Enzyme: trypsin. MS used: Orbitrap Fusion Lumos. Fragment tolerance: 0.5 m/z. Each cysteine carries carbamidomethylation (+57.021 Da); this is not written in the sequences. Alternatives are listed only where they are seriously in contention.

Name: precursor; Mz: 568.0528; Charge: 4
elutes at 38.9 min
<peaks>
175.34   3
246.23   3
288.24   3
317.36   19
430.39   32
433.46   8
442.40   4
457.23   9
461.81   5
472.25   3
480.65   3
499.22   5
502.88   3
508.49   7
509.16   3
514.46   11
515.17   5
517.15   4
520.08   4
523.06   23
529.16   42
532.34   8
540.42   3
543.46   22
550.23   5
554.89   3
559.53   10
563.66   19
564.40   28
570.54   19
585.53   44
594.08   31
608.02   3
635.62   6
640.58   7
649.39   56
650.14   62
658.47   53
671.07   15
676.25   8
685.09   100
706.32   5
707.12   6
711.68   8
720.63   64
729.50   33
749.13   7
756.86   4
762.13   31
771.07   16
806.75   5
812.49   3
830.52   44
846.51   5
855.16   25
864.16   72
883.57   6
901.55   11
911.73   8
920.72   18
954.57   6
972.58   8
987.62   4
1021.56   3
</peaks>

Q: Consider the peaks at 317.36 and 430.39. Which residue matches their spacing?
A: The gap amounts to 113.03; the matching residue is leucine or isoleucine (L/I) at residue mass 113.08.

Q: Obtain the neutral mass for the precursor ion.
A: 2268.182 Da, obtained as 4 × (m/z − 1.00728).

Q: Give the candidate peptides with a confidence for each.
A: ERADRLEADLQAATADLLAAR [0.99]

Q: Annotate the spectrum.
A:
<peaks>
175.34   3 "y1+"
246.23   3 "y2+"
288.24   3 "n/a"
317.36   19 "y3+"
430.39   32 "y4+"
433.46   8 "b11+++"
442.40   4 "n/a"
457.23   9 "b12+++"
461.81   5 "n/a"
472.25   3 "b4+"
480.65   3 "n/a"
499.22   5 "n/a"
502.88   3 "n/a"
508.49   7 "n/a"
509.16   3 "n/a"
514.46   11 "b14+++"
515.17   5 "n/a"
517.15   4 "n/a"
520.08   4 "n/a"
523.06   23 "n/a"
529.16   42 "b9++"
532.34   8 "n/a"
540.42   3 "n/a"
543.46   22 "y5+"
550.23   5 "n/a"
554.89   3 "n/a"
559.53   10 "n/a"
563.66   19 "precursor-H2O++++"
564.40   28 "n/a"
570.54   19 "n/a"
585.53   44 "b10++"
594.08   31 "n/a"
608.02   3 "n/a"
635.62   6 "n/a"
640.58   7 "n/a"
649.39   56 "b11++"
650.14   62 "n/a"
658.47   53 "y6+"
671.07   15 "n/a"
676.25   8 "b12-H2O++ or b12-NH3++"
685.09   100 "b12++"
706.32   5 "n/a"
707.12   6 "n/a"
711.68   8 "n/a"
720.63   64 "b13++"
729.50   33 "y7+"
749.13   7 "n/a"
756.86   4 "n/a"
762.13   31 "b14-H2O++"
771.07   16 "b14++"
806.75   5 "n/a"
812.49   3 "n/a"
830.52   44 "y8+"
846.51   5 "n/a"
855.16   25 "b16-H2O++"
864.16   72 "b16++"
883.57   6 "y9-H2O+"
901.55   11 "y9+"
911.73   8 "n/a"
920.72   18 "b17++"
954.57   6 "y10-H2O+"
972.58   8 "y10+"
987.62   4 "n/a"
1021.56   3 "n/a"
</peaks>

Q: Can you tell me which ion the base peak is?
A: The ion at m/z 685.09 is b12++, corresponding to the first 12 residues (ERADRLEADLQA), charge 2+.

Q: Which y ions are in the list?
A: y1, y2, y3, y4, y5, y6, y7, y8, y9 and y10.

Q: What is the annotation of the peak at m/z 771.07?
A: The annotation at m/z 771.07 is b14++, which stands for the first 14 residues (ERADRLEADLQAAT), charge 2+.